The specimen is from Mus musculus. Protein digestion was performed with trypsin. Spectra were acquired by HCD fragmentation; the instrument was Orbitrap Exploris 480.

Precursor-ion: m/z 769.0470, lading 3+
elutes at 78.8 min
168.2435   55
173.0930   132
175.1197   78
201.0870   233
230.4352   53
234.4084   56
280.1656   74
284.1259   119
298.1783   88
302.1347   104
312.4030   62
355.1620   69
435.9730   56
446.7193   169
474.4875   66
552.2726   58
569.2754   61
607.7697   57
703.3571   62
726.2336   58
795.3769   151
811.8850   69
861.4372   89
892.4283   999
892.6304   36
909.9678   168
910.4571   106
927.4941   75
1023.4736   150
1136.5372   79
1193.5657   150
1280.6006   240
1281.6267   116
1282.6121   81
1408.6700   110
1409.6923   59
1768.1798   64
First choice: AETANPVTLQSGLMPPEHQER
Assignment confidence: near certain
Elemental formula: C97H157N29O34S; Explained intensity: 73%; From protein: Membrane-spanning 4-domains, subfamily A, member 4A (Ms4a4a, A0A087WRT7); Neutral mass: 2304.119 Da
Peak assignments:
  173.0930 a2
  175.1197 y1
  201.0870 b2
  280.1656 int PVT-18
  284.1259 b3-18
  298.1783 int PVT
  302.1347 b3
  355.1620 b4-18
  446.7193 y7^2
  569.2754 y4
  795.3769 y6
  861.4372 y15^2
  892.4283 y7
  909.9678 y16^2
  1023.4736 y8
  1136.5372 y9
  1193.5657 y10
  1280.6006 y11
  1408.6700 y12